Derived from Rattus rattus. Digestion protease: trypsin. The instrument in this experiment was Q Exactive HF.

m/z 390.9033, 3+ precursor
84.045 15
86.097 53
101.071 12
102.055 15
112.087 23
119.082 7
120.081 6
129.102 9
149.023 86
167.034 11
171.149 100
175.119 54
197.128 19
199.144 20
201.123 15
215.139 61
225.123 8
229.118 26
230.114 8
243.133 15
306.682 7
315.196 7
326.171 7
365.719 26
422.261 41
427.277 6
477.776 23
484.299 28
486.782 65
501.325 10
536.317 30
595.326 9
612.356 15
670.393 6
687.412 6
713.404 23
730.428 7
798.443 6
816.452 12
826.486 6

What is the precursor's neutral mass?
A neutral mass of 1169.688 Da follows from (m/z − 1.00728) × 3.

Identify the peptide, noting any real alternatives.
VVELTQGLRR (high, 99%)

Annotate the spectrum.
84.045	Imm-E-H2O
86.097	Imm-L/I
101.071	Imm-Q
102.055	Imm-E
112.087	Imm-R-NH3
171.149	a_2
175.119	y_1
197.128	internal LT-H2O
199.144	b_2
201.123	internal VE-CO
215.139	internal LT
225.123	internal EL-H2O
229.118	internal VE
230.114	internal TQ
243.133	internal EL
306.682	y_5-NH3++
315.196	y_5++
365.719	y_6++
422.261	y_7++
427.277	y_3-NH3
477.776	y_8-H2O++
484.299	y_4-NH3
486.782	y_8++
501.325	y_4
536.317	y_9++
612.356	y_5-NH3
713.404	y_6-NH3
730.428	y_6
826.486	y_7-NH3

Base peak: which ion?
The peak at m/z 171.149 is assigned to a_2, which represents the first 2 residues (VV), charge 1+, minus CO.